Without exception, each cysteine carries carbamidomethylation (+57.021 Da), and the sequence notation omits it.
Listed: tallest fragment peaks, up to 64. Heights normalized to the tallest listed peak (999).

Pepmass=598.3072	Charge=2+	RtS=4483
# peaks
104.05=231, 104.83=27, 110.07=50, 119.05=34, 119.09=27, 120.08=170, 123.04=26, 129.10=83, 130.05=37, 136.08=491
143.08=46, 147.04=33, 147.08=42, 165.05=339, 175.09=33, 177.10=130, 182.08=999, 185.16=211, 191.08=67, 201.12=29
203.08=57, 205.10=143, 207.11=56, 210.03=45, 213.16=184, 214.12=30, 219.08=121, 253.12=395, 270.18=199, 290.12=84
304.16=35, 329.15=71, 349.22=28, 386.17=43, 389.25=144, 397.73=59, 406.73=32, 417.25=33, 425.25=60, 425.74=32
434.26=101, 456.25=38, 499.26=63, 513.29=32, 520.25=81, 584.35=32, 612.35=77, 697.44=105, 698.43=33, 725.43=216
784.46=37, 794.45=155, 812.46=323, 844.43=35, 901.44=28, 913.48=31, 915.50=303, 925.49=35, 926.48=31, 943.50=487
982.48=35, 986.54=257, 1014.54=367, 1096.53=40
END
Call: VNERLISMAY
Assignment confidence: high
Modified residues: none
Mass error: -5.7 ppm
Backbone bonds with an ion: 7 of 9
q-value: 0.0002
Residues the ladder does not order: V1-N2, E3-R4
Peak annotations:
immonium M: 104.05
immonium Y: 136.08
int. MA-CO: 175.09
y1: 182.08
int. SM-CO: 191.08
int. IS: 201.12
int. MA: 203.08
b2: 214.12
int. SM: 219.08
y2: 253.12
int. SMA: 290.12
b7-H2O²⁺: 397.73
b7²⁺: 406.73
b4: 499.26
a5: 584.35
b5: 612.35
a6: 697.44
b6: 725.43
b7-H2O: 794.45
b7: 812.46
a8: 915.50
b8-H2O: 925.49
b8-NH3: 926.48
b8: 943.50
a9: 986.54
b9: 1014.54

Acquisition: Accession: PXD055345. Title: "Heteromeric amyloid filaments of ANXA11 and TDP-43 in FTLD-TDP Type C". The sample material stems from Homo sapiens. The sample: material: prefrontal cortex, sarkosyl-insoluble filament extract; clinical group: FTLD-TDP type C; extract: sarkosyl-insoluble, chymotrypsin digest; fraction: 4. Proteins were cut into peptides with chymotrypsin. Spectra from Q Exactive Plus, fragmentation method HCD.